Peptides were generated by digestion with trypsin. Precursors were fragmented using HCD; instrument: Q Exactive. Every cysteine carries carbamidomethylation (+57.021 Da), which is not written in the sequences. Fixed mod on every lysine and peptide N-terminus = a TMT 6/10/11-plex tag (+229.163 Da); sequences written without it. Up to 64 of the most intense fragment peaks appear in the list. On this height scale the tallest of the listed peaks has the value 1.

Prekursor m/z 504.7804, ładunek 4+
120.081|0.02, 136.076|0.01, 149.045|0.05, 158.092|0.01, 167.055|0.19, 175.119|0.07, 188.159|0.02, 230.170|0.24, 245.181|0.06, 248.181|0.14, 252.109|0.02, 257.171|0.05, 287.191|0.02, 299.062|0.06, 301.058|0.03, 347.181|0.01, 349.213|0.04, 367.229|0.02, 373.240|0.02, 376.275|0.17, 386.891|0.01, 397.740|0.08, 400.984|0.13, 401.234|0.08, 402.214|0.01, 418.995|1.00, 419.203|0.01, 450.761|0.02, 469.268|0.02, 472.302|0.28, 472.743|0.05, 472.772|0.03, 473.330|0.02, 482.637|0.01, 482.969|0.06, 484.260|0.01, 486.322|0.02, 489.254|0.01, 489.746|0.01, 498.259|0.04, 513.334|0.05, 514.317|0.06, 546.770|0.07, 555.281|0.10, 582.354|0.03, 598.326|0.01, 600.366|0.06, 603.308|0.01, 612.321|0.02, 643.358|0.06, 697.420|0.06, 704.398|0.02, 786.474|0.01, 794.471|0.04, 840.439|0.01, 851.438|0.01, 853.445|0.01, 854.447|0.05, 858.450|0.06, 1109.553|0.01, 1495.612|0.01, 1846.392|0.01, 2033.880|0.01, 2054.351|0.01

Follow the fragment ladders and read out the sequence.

Since the precursor at m/z 504.7804 has charge 4+, its neutral mass is 2015.092 Da.

The y-ion series, read from the C-terminus, with a start of 19.018 (water plus a proton):
y1 376.275: +357.257 = K(+229.16)
y2 513.334: +137.059 = H
y3 600.366: +87.032 = S
y4 697.420: +97.054 = P
y5 794.471: +97.051 = P
MH+ - last y ion: 1221.63 = residues left unassigned

Start at 1.007 (a proton) and follow the b series from the N-terminus:
b1 287.191: +286.184 = G with the terminal +229.16
b2 401.234: +114.043 = N
b3 514.317: +113.083 = L/I
b4 643.358: +129.041 = E
b6 858.450: +215.092 = maybe N + T, or Q + S; order not shown
b8 1109.553: +251.103 = maybe H + N; order not shown

The complement of y 794.471 lies 113.08 from b 1109.553: L/I

So far the sequence reads GNLE[215.092 Da][251.103 Da]LPPSHK, with masses in place of the unread parts. L stands for leucine or isoleucine, which have the same mass.

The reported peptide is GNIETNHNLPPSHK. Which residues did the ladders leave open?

The gap of 215.092 is TN, calculated 215.091.
The gap of 251.103 is HN, calculated 251.102.
Whole peptide: calculated 2015.095 Da, measured 2015.092.

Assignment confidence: 0.99
Peak identities:
mz,ion
230.170,cleaved tag
257.171,y2^2
287.191,b1
349.213,y4^2
373.240,a2
376.275,y1
386.891,y8^3
397.740,y5^2
401.234,b2
419.203,PPSH internal
486.322,a3
489.254,b7-H2O^2
489.746,b7-NH3^2
498.259,b7^2
513.334,y2
514.317,b3
546.770,b8-NH3^2
555.281,b8^2
582.354,y3-H2O
600.366,y3
603.308,b9-NH3^2
643.358,b4
697.420,y4
794.471,y5
840.439,b6-H2O
858.450,b6
1109.553,b8